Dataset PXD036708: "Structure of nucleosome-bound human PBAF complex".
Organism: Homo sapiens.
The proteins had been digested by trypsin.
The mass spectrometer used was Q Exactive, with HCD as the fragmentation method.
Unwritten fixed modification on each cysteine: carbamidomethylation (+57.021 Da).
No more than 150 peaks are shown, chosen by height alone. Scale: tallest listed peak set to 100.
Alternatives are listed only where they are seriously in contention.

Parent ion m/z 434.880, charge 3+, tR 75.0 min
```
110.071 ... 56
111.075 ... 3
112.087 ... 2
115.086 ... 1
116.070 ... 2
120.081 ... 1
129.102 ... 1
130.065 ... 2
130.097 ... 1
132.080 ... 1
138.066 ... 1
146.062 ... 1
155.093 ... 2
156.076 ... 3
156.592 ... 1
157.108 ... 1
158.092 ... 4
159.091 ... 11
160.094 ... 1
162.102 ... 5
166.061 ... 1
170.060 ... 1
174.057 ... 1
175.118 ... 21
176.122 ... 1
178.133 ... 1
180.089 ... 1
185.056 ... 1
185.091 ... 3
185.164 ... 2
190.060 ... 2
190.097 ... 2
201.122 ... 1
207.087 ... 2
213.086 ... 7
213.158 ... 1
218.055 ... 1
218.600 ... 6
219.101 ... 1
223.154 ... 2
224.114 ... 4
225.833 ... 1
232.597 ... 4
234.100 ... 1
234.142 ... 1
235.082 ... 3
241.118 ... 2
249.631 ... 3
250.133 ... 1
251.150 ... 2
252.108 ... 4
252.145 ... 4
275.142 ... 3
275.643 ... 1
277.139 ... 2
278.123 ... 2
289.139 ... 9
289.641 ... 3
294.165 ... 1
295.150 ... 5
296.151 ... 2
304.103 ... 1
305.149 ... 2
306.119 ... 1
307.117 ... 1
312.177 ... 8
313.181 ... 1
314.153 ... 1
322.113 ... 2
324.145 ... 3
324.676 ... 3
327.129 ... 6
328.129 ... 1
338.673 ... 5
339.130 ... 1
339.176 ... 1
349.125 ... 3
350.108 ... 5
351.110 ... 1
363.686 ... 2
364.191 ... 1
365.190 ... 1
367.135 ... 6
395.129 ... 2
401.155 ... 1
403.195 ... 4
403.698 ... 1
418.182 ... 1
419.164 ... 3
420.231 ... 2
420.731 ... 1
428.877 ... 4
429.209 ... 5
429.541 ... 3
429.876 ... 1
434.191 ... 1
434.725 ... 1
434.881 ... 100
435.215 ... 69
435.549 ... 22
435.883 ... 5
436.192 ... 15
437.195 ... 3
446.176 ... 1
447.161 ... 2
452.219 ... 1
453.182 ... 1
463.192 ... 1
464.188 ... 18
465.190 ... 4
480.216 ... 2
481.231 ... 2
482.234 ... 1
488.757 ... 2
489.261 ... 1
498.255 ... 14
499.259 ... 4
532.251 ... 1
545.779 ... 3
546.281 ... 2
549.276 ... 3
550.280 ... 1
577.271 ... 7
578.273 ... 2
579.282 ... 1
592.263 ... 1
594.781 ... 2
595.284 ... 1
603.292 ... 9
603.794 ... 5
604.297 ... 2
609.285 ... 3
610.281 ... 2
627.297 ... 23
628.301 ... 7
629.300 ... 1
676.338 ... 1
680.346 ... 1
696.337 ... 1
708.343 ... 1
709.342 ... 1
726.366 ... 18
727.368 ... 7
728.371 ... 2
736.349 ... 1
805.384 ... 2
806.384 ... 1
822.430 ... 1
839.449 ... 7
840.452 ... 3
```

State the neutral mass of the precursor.
1301.618 Da, calculated as (m/z − 1.00728) × 3.

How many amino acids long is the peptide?
10 residues.

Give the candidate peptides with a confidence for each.
- PDNHLVEWHR	0.99

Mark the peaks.
110.071 = imm H, 111.075 = imm H+i, 112.087 = imm R-NH3, 156.592 = y_2²⁺, 157.108 = y_1-H2O, 158.092 = y_1-NH3, 159.091 = imm W, 160.094 = imm W+i, 175.118 = y_1, 176.122 = y_1+i, 185.091 = a_2, 185.164 = int(LV-CO), 213.086 = b_2, 213.158 = int(LV), 223.154 = int(HL-CO), 224.114 = int(NH-CO), 232.597 = b_4²⁺, 241.118 = y_3-NH3²⁺, 249.631 = y_3²⁺, 250.133 = y_3²⁺+i, 251.150 = int(HL), 252.108 = int(NH), 289.139 = b_5²⁺, 289.641 = b_5²⁺+i, 294.165 = y_2-H2O, 295.150 = y_2-NH3, 296.151 = int(WH-CO), 305.149 = y_4-H2O²⁺, 312.177 = y_2, 313.181 = y_2+i, 314.153 = y_4²⁺, 324.145 = int(WH), 327.129 = b_3, 328.129 = b_3+i, 338.673 = b_6²⁺, 339.176 = b_6²⁺+i, 363.686 = y_5²⁺, 364.191 = y_8³⁺, 365.190 = int(NHL), 367.135 = int(DNH), 403.195 = b_7²⁺, 403.698 = b_7²⁺+i, 420.231 = y_6²⁺, 420.731 = y_6²⁺+i, 428.877 = prec-H2O³⁺, 429.209 = prec-NH3³⁺, 429.541 = prec-NH3³⁺+i, 429.876 = prec-NH3³⁺+2i, 434.881 = prec³⁺, 435.215 = prec³⁺+i, 435.549 = prec³⁺+2i, 435.883 = prec³⁺+3i, 436.192 = a_4, 437.195 = a_4+i, 446.176 = b_4-H2O, 447.161 = b_4-NH3, 464.188 = b_4, 465.190 = b_4+i, 480.216 = int(DNHL), 481.231 = y_3-NH3, 482.234 = y_3-NH3+i, 488.757 = y_7²⁺, 489.261 = y_7²⁺+i, 498.255 = y_3, 499.259 = y_3+i, 545.779 = y_8²⁺, 546.281 = y_8²⁺+i, 549.276 = a_5, 550.280 = a_5+i, 577.271 = b_5, 578.273 = b_5+i, 594.781 = y_9-NH3²⁺, 595.284 = y_9-NH3²⁺+i, 603.292 = y_9²⁺, 603.794 = y_9²⁺+i, 604.297 = y_9²⁺+2i, 609.285 = y_4-H2O, 627.297 = y_4, 628.301 = y_4+i, 629.300 = y_4+2i, 676.338 = b_6, 709.342 = y_5-NH3, 726.366 = y_5, 727.368 = y_5+i, 728.371 = y_5+2i, 805.384 = b_7, 806.384 = b_7+i, 822.430 = y_6-NH3, 839.449 = y_6, 840.452 = y_6+i